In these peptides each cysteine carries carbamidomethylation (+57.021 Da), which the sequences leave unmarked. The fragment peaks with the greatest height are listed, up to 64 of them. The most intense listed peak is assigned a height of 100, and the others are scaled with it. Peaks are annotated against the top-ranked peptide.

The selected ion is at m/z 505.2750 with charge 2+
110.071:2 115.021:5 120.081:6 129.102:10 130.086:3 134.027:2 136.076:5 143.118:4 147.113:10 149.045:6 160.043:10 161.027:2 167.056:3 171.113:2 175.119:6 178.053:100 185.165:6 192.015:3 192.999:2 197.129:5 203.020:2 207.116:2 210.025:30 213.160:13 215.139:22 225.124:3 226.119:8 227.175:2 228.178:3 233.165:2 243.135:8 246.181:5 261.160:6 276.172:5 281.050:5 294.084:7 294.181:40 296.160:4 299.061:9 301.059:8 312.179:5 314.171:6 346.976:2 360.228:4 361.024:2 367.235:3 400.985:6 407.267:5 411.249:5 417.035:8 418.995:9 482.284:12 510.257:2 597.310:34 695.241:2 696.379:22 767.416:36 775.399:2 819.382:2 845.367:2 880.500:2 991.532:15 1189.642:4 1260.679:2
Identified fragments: 110.07 imm(H); 175.12 y1; 215.14 a2; 225.12 b2-H2O; 243.14 b2; 296.16 b3-H2O; 312.18 y2; 314.17 b3; 411.25 y3; 482.28 y4; 510.26 b5-H2O; 597.31 y5; 696.38 y6; 767.42 y7; 880.50 y8
Match: ELAVDAVHR (confidence 0.99)
Modifications: none
Elemental formula: C43H72N14O14
Theoretical neutral mass: 1008.5352 Da
Explained intensity: 30%
Cleavages seen: 8 of 8
Taxon: Homo sapiens
Order not shown by the fragments: none

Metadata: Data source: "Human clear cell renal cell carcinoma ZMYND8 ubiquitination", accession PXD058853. Sample species: Homo sapiens. The sample: strain: HEK293T; material: cell lysate immunoprecipitate; genotype: overexpression of tagged ZMYND8, ubiquitin and SPOP. The digest was prepared with trypsin. The data come from LTQ Orbitrap Elite. Note that fragments of known charge are reported as if singly charged.